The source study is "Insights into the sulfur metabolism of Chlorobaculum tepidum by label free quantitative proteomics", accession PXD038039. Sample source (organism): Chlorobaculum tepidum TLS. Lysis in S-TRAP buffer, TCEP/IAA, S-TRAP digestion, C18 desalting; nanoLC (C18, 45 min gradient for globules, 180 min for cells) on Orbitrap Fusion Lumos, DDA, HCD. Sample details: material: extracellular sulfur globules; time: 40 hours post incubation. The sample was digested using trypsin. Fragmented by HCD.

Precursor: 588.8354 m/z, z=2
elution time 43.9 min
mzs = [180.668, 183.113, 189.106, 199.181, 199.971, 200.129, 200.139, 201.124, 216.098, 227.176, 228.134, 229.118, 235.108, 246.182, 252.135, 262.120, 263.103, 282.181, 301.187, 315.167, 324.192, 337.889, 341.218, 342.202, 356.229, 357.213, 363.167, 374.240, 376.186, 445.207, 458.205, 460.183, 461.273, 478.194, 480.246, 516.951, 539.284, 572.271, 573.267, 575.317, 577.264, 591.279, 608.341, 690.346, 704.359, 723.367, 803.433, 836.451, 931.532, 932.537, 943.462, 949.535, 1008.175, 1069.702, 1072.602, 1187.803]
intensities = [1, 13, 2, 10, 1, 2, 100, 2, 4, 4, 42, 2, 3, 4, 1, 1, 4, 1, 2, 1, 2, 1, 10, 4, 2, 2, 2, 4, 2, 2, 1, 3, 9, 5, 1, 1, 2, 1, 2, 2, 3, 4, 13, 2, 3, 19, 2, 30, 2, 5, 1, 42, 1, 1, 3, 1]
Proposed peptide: NIIIDFSQVK
Assignment confidence: 99%
Modified residues: none
Chemical formula: C54H89N13O16
Bonds covered: 7 of 9
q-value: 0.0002
Protein match: Anti-anti-sigma factor, putative (CT0972, Q8KDS3)
Protein's organism: Chlorobaculum tepidum
Neutral mass: 1175.656 Da
Marked peaks:
y2+	246.18
y3+	374.24
y4+	461.27
y5+	608.34
y6+	723.37
y7+	836.45
y8+	949.54
b2+	228.13
b3+	341.22
b7+	803.43
y3-H2O+	356.23
y3-NH3+	357.21
y8-H2O+	931.53
b3-NH3+	324.19
a2+	200.14
int. II-CO	199.18
int. ID-CO	201.12
int. SQ	216.10
int. II	227.18
int. ID	229.12
int. FS	235.11
int. DF	263.10
int. SQV	315.17
int. IID	342.20
int. FSQ	363.17
int. IDF	376.19
int. DFSQ	478.19